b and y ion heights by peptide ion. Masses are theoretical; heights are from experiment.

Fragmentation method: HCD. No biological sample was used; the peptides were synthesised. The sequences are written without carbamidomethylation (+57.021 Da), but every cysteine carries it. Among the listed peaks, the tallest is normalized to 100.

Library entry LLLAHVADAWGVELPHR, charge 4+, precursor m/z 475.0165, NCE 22
[
175.119|2.5 = y(1)
205.119|6.3 = y(3)(2+)
227.175|23.7 = b(2)
261.661|3.0 = y(4)(2+)
274.681|1.9 = b(5)(2+)
326.182|3.3 = y(5)(2+)
404.227|10.2 = y(7)(2+)
409.231|40.6 = y(3)
496.257|12.0 = y(13)(3+)
497.267|9.1 = y(8)(2+)
519.936|9.4 = y(14)(3+)
522.315|7.0 = y(4)
557.630|100.0 = y(15)(3+)
574.317|8.8 = b(11)(2+)
590.299|5.0 = y(10)(2+)
595.325|39.4 = y(16)(3+)
623.851|3.4 = b(12)(2+)
625.817|5.5 = y(11)(2+)
651.357|19.4 = y(5)
675.352|3.2 = y(12)(2+)
807.447|9.2 = y(7)
904.525|6.0 = b(9)
1147.626|3.3 = b(11)
]

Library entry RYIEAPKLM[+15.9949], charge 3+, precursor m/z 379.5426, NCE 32
[
166.053|38.6 = y(1)
252.646|22.1 = y(4)(2+)
279.137|36.9 = y(2)
320.172|41.9 = b(2)
407.232|27.0 = y(3)
433.256|74.6 = b(3)
486.287|3.9 = b(8)(2+)
504.285|86.2 = y(4)
562.298|100.0 = b(4)
575.322|10.5 = y(5)
633.336|6.7 = b(5)
]

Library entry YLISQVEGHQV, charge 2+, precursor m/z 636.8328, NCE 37
[
118.086|3.0 = y(1)
246.145|15.6 = y(2)
277.155|100.0 = b(2)
383.204|35.2 = y(3)
440.225|36.4 = y(4)
569.268|29.8 = y(5)
668.336|28.1 = y(6)
883.427|41.1 = y(8)
996.511|17.0 = y(9)
1109.595|2.9 = y(10)
]

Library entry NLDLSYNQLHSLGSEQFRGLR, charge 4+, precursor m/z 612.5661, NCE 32
[
175.119|8.5 = y(1)
228.134|35.0 = b(2)
343.161|17.9 = b(3)
345.224|2.7 = y(3)
388.730|5.2 = y(6)(2+)
462.913|6.9 = y(12)(3+)
525.278|14.7 = y(9)(2+)
543.277|3.5 = b(5)
581.308|22.0 = y(15)(3+)
581.820|10.4 = y(10)(2+)
625.336|47.7 = y(11)(2+)
635.662|29.2 = y(16)(3+)
664.673|41.0 = y(17)(3+)
693.865|100.0 = y(12)(2+)
702.368|22.4 = y(18)(3+)
740.710|26.8 = y(19)(3+)
750.408|47.2 = y(13)(2+)
814.437|33.1 = y(14)(2+)
871.458|52.8 = y(15)(2+)
952.990|26.8 = y(16)(2+)
996.506|34.4 = y(17)(2+)
1049.549|3.7 = y(9)
1249.665|2.2 = y(11)
]

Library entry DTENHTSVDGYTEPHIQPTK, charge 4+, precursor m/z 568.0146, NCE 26
[
217.082|39.0 = b(2)
345.213|19.9 = y(3)
410.737|62.9 = y(7)(2+)
525.783|62.0 = y(9)(2+)
607.314|30.6 = y(10)(2+)
635.825|49.0 = y(11)(2+)
641.978|26.7 = y(17)(3+)
684.992|73.1 = y(18)(3+)
693.338|100.0 = y(12)(2+)
785.306|34.1 = b(7)
820.468|54.3 = y(7)
]

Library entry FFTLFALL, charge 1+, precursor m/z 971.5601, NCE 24
[
245.186|13.6 = y(2)
396.192|22.2 = b(3)
463.292|16.5 = y(4)
509.276|32.6 = b(4)
656.344|34.7 = b(5)
727.381|100.0 = b(6)
840.465|93.1 = b(7)
]

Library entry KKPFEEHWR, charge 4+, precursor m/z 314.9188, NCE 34
[
129.102|28.0 = b(2)(2+)
175.119|44.6 = y(1)
181.103|0.4 = y(2)(2+)
249.632|31.9 = y(3)(2+)
257.197|0.5 = b(2)
314.154|3.3 = y(4)(2+)
334.159|6.8 = y(7)(3+)
361.198|100.0 = y(2)
376.858|1.5 = y(8)(3+)
378.675|5.9 = y(5)(2+)
452.209|13.8 = y(6)(2+)
498.257|24.8 = y(3)
500.735|13.1 = y(7)(2+)
627.300|17.6 = y(4)
756.342|19.0 = y(5)
903.411|12.5 = y(6)
]